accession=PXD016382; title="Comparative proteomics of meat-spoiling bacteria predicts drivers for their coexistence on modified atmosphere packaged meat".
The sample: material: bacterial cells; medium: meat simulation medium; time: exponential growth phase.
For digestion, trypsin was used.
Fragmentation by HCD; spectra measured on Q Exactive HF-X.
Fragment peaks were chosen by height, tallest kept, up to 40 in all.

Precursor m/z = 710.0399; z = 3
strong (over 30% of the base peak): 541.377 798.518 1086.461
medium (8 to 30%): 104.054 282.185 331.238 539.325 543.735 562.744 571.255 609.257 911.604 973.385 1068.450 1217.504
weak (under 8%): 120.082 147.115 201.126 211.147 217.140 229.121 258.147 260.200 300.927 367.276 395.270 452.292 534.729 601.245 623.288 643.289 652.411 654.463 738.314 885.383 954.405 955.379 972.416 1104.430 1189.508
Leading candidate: IDEQHDFSNMLSGLPLALK - 0.99
PTMs: none; Calculated monoisotopic mass: 2127.0670 Da; Precursor error: +14.5 ppm; Explained intensity: 83%; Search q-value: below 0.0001; Order taken from the database: I1-D2, E3-H5, S12-G13, P15-L16
What each peak is: 147.115 is y1 | 260.200 is y2 | 331.238 is y3 | 541.377 is y5 | 654.463 is y6 | 798.518 is y8 | 911.604 is y9 | 229.121 is b2 | 623.288 is b5 | 738.314 is b6 | 885.383 is b7 | 972.416 is b8 | 1086.461 is b9 | 543.735 is b9++ | 1217.504 is b10 | 609.257 is b10++ | 954.405 is b8-H2O | 1068.450 is b9-H2O | 534.729 is b9-H2O++ | 201.126 is a2 | 1189.508 is a10 | 211.147 is int(LP) | 258.147 is int(LSG) | 282.185 is int(PLA) | 395.270 is int(LPLA) | 104.054 is Imm-M | 120.082 is Imm-F